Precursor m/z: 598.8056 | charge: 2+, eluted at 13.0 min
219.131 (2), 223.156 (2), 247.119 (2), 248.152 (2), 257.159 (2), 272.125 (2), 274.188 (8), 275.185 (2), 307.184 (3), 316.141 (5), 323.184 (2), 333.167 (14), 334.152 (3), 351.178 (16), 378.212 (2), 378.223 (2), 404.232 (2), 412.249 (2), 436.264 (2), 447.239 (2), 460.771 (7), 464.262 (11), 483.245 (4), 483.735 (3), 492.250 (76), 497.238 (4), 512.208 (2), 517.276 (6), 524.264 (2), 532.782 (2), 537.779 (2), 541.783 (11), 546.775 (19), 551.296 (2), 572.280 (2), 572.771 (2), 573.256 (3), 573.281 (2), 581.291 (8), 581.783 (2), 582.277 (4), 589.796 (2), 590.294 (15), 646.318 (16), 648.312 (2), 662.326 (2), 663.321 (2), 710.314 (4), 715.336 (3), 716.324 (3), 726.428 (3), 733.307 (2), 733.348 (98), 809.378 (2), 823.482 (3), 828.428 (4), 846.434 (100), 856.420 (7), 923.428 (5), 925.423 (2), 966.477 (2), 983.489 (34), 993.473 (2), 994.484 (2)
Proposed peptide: NVHLSENEVR - 99%
Modifications: none; Chemical formula: C49H81N17O18; Calculated monoisotopic mass: 1195.5945 Da; Precursor mass error: +1.8 ppm; Share of listed intensity explained: 80%; Cleavages seen: 7 of 9; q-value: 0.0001; Order not shown by the fragments: N7-E8, V9-R10
Assigned peaks: 274.188 is y2 | 517.276 is y4 | 646.318 is y5 | 733.348 is y6 | 846.434 is y7 | 983.489 is y8 | 492.250 is y8(2+) | 541.783 is y9(2+) | 351.178 is b3 | 464.262 is b4 | 551.296 is b5 | 923.428 is b8 | 257.159 is y2-NH3 | 715.336 is y6-H2O | 716.324 is y6-NH3 | 828.428 is y7-H2O | 966.477 is y8-NH3 | 483.245 is y8-H2O(2+) | 483.735 is y8-NH3(2+) | 532.782 is y9-H2O(2+) | 333.167 is b3-H2O | 334.152 is b3-NH3 | 447.239 is b4-NH3 | 662.326 is b6-H2O | 663.321 is b6-NH3 | 323.184 is a3 | 436.264 is a4 | 589.796 is precursor-H2O(2+) | 590.294 is precursor-NH3(2+)

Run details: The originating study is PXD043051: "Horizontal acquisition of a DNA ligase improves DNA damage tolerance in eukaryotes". Source species: Adineta vaga. Sample details: material: whole animal soluble protein extract. Proteins were cut into peptides with trypsin. Analysis was carried out on timsTOF Pro.